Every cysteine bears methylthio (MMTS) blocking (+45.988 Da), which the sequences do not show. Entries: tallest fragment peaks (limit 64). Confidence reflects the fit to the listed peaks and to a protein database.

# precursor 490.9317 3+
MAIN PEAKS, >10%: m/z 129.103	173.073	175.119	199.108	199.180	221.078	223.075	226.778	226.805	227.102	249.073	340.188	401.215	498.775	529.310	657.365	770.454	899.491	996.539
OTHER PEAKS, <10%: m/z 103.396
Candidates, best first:
1. CVILPEIQKPER	99%
Modified residues: only the fixed ones | Formula: C64H111N17O18S2 | Monoisotopic mass: 1469.7734 Da | Precursor mass error: -0.1 ppm | Matched intensity: 63% | Bonds covered: 8 of 11 | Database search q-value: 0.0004 | Protein: Protein transport protein Sec61 subunit alpha isoform 1 (SEC61A1, P61619) | Protein positions: 13-24 | Protein's organism: Homo sapiens | Observed mass: 1469.773 Da | Peptide ends: one end was not made by the enzyme
Ions assigned:
175.119 → y1
199.108 → int. PE-CO
221.078 → a2
227.102 → int. PE
249.073 → b2
340.188 → int. LPE
401.215 → y3
498.775 → y8^2
529.310 → y4
657.365 → y5
770.454 → y6
899.491 → y7
996.539 → y8

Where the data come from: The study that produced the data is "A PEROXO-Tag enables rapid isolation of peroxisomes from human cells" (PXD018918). Sample from Homo sapiens. The digestion used trypsin. The data come from Q Exactive HF-X.